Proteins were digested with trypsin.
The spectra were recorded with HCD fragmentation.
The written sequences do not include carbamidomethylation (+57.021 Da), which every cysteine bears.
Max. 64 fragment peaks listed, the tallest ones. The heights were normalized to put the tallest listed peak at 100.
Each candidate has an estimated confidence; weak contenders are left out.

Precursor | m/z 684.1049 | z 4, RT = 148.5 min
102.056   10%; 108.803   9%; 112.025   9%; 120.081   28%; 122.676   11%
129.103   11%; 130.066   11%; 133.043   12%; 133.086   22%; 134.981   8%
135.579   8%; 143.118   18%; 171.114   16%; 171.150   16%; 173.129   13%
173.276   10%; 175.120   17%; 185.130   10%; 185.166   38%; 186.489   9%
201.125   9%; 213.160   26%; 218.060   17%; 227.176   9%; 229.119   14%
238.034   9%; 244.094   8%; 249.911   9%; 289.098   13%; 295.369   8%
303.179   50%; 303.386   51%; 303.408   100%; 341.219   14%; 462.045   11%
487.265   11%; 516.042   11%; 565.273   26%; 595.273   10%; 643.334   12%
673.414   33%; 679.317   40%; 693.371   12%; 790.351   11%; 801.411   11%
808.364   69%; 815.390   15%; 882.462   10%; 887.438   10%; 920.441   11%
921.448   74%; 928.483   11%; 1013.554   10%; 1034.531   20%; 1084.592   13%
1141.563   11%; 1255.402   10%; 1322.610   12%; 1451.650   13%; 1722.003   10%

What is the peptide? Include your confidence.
{"VLSVDEVTGIAVVEAGCILENFDQR": "99%"}

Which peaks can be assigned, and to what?
102.056  imm. E
120.081  imm. F
133.043  imm. C(cam)
143.118  int(GI-CO)
171.114  int(GI)
173.129  int(LS-CO)
175.120  y1
185.130  int(IA)
185.166  a2
201.125  int(LS)
213.160  b2
218.060  int(GC)
227.176  int(IL)
229.119  int(EV)
244.094  int(EN)
289.098  int(AGC)
303.179  y2
341.219  int(GIAV)
565.273  y4
643.334  b6
679.317  y5
790.351  y6-H2O
808.364  y6
882.462  b9-H2O
921.448  y7
1013.554  b10
1034.531  y8
1084.592  b11
1322.610  y11
1451.650  y12

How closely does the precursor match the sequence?
The error is +7.8 ppm relative to the theoretical m/z of 684.0996.

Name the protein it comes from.
D-2-hydroxyglutarate dehydrogenase, mitochondrial (CG3835, A0A0F6QCQ6), residues 170 to 194 (not unique: other genes encoding it, 1).

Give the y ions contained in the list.
y1, y2, y4, y5, y6, y7, y8, y11 and y12.

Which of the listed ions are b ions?
b2, b6, b10 and b11.